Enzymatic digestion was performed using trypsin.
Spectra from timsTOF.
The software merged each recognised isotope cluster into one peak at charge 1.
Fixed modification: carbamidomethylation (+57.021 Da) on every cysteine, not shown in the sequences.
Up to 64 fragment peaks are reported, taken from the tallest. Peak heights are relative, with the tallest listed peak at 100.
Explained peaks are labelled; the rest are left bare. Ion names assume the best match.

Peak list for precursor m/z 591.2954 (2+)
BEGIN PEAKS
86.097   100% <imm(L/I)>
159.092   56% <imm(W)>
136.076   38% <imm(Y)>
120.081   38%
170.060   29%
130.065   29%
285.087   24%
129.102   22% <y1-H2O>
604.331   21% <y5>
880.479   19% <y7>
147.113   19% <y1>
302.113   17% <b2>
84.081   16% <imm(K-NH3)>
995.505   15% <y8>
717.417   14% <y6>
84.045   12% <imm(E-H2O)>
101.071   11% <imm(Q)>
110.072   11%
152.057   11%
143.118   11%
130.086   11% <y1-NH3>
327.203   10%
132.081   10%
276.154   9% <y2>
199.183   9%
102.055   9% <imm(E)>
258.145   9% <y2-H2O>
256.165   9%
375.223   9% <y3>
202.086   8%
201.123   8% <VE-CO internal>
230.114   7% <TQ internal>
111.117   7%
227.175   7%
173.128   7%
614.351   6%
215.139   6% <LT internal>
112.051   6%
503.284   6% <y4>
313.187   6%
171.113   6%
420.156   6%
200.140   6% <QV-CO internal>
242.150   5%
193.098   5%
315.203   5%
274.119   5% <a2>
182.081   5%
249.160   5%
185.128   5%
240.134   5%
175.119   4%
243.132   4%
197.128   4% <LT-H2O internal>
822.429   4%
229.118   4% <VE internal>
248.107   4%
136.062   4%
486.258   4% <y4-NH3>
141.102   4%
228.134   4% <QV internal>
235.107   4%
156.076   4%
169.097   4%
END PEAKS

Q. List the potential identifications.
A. WDYLTQVEK
Reliability: 99%

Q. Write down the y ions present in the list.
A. y1, y2, y3, y4, y5, y6, y7 and y8.